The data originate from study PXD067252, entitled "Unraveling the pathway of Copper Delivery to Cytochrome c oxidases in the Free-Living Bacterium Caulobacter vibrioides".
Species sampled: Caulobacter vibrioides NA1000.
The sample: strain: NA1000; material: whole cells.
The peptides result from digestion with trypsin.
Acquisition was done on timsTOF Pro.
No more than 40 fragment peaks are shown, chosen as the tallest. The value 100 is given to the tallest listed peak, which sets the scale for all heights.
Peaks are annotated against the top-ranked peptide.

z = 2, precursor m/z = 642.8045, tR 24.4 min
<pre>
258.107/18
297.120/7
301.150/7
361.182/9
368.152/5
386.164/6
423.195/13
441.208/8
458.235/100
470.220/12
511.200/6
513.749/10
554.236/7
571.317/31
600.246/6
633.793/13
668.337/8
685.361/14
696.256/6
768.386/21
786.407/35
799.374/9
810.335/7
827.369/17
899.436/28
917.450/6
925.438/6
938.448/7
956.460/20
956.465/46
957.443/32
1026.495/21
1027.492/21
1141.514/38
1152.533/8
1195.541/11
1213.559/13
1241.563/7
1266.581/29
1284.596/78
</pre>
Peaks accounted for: y3 (361.182) | y4 (458.235) | y5 (571.317) | y6 (685.361) | y8 (899.436) | y9 (956.460) | y10 (1027.492) | y12 (1213.559) | b3 (258.107) | b5 (386.164) | b7 (600.246) | b9 (827.369) | y4-17 (441.208) | y6-17 (668.337) | y9-18 (938.448) | y9-17^2 (470.220) | y12-18 (1195.541) | b5-18 (368.152) | b9-17 (810.335) | a9 (799.374) | prec-18^2 (633.793) | prec (1284.596)
Likeliest peptide: AADAGMT[-18.0106]NLPADR [70%]
Observed mass: 1283.594 Da